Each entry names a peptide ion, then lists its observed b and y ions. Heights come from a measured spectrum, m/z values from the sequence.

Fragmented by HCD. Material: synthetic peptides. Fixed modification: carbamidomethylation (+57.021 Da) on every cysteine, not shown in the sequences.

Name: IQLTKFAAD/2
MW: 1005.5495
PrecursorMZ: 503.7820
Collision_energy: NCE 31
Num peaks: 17
134.045 19 y1+
205.082 17 y2+
242.150 97 b2+
276.119 2 y3+
355.234 8 b3+
401.745 2 b7++
423.187 8 y4+
437.263 2 b8++
447.240 6 y8++
456.282 2 b4+
551.282 17 y5+
652.330 42 y6+
731.445 3 b6+
765.414 100 y7+
802.482 5 b7+
873.519 3 b8+
893.473 12 y8+

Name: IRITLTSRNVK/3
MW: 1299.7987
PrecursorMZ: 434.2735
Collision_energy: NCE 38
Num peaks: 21
147.113 32 y1+
242.666 12 b4++
246.181 5 y2+
270.192 63 b2+
302.182 2 y5++
352.706 3 y6++
360.224 6 y3+
383.277 23 b3+
459.772 3 y8++
471.298 100 b8++
484.324 94 b4+
516.325 9 y4+
528.320 93 b9++
577.854 6 b10++
597.408 33 b5+
603.357 45 y5+
698.456 10 b6+
704.405 64 y6+
785.488 11 b7+
817.489 11 y7+
918.537 7 y8+

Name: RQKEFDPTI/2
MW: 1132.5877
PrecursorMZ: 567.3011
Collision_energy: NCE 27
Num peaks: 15
132.102 2 y1+
233.150 8 y2+
285.167 2 b2+
330.202 55 y3+
345.190 2 b5++
402.704 16 b6++
413.262 3 b3+
445.229 4 y4+
451.230 16 b7++
501.754 74 b8++
542.305 6 b4+
689.373 11 b5+
804.400 100 b6+
901.453 3 b7+
1002.500 3 b8+

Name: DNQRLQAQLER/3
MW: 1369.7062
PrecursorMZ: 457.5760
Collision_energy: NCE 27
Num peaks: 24
175.119 15 y1+
209.126 3 y3++
230.077 14 b2+
257.622 6 b4++
273.156 3 y4++
304.162 21 y2+
308.674 3 y5++
314.164 6 b5++
358.136 2 b3+
378.193 7 b6++
413.712 6 b7++
417.246 64 y3+
507.296 38 y8++
514.237 15 b4+
545.304 48 y4+
571.325 100 y9++
616.341 80 y5+
627.321 20 b5+
628.347 11 y10++
744.400 14 y6+
755.379 13 b6+
826.417 7 b7+
857.484 5 y7+
954.475 2 b8+

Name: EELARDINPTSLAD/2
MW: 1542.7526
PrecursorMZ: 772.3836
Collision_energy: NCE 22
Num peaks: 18
134.045 5 y1+
205.082 32 y2+
259.092 6 b2+
318.166 34 y3+
405.198 16 y4+
570.288 19 b10++
586.799 10 y11++
599.315 5 b5+
603.298 90 y6+
613.804 44 b11++
670.346 42 b12++
705.865 69 b13++
717.341 16 y7+
827.426 26 b7+
941.469 100 b8+
1139.569 18 b10+
1226.601 23 b11+
1339.685 8 b12+

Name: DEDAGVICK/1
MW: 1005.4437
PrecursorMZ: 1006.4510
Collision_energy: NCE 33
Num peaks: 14
147.113 8 y1+
245.077 14 b2+
307.143 100 y2+
360.104 19 b3+
420.228 69 y3+
431.141 11 b4+
488.162 57 b5+
519.296 9 y4+
576.317 23 y5+
587.231 52 b6+
647.354 26 y6+
700.315 5 b7+
762.381 9 y7+
891.424 7 y8+

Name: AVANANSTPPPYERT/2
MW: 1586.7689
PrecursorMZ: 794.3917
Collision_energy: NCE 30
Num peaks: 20
171.113 8 b2+
242.150 4 b3+
276.167 4 y2+
356.193 6 b4+
405.209 2 y3+
427.230 9 b5+
430.219 8 y7++
541.273 2 b6+
568.273 1 y4+
628.305 1 b7+
665.325 7 y5+
729.353 2 b8+
762.378 14 y6+
859.431 100 y7+
960.479 13 y8+
1047.510 13 y9+
1161.553 15 y10+
1232.591 6 y11+
1346.634 2 y12+
1417.671 2 y13+

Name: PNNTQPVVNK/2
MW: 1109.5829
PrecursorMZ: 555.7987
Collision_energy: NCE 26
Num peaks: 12
147.113 22 y1+
212.103 62 b2+
261.156 100 y2+
326.146 20 b3+
360.224 55 y3+
427.194 12 b4+
684.404 20 y6+
751.373 16 b7+
785.452 55 y7+
850.442 36 b8+
899.495 93 y8+
1013.537 43 y9+

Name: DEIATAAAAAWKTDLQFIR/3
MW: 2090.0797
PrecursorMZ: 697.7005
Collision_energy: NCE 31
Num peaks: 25
175.119 11 y1+
245.077 100 b2+
288.203 2 y2+
358.161 29 b3+
429.198 9 b4+
435.271 2 y3+
510.795 2 y8++
563.330 4 y4+
603.835 4 y9++
639.354 7 y10++
674.872 11 y11++
676.414 9 y5+
710.391 20 y12++
745.909 27 y13++
781.428 31 y14++
791.441 9 y6+
831.952 62 y15++
867.470 80 y16++
892.489 22 y7+
924.012 27 y17++
1020.584 16 y8+
1206.663 18 y9+
1277.700 11 y10+
1348.737 7 y11+
1419.774 2 y12+

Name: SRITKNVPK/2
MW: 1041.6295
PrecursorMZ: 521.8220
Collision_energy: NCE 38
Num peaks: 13
147.113 43 y1+
244.140 5 b2+
244.166 100 y2+
343.234 3 y3+
350.709 12 b6++
357.224 3 b3+
400.243 4 b7++
448.769 3 b8++
457.277 3 y4+
458.272 7 b4+
586.367 22 b5+
700.410 46 b6+
799.478 34 b7+

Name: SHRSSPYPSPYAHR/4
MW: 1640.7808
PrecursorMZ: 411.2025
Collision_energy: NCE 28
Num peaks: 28
156.593 2 y2++
175.119 29 y1+
192.111 3 y3++
225.098 8 b2+
234.619 2 b4++
276.477 7 y7+++
278.135 17 b5++
312.178 21 y2+
322.169 70 y5++
326.662 41 b6++
333.826 2 b9+++
365.685 10 y6++
381.199 2 b3+
383.215 82 y3+
408.193 100 b7++
414.212 25 y7++
444.211 12 b12+++
456.720 23 b8++
468.231 2 b4+
473.237 2 y12+++
500.236 49 b9++
546.278 64 y4+
548.762 6 b10++
555.263 28 b5+
643.331 94 y5+
730.363 19 y6+
815.379 43 b7+
827.416 13 y7+

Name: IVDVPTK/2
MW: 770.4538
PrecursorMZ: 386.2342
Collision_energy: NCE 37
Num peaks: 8
147.113 25 y1+
213.160 4 b2+
248.160 33 y2+
328.187 2 b3+
345.213 100 y3+
444.282 12 y4+
559.309 6 y5+
658.377 4 y6+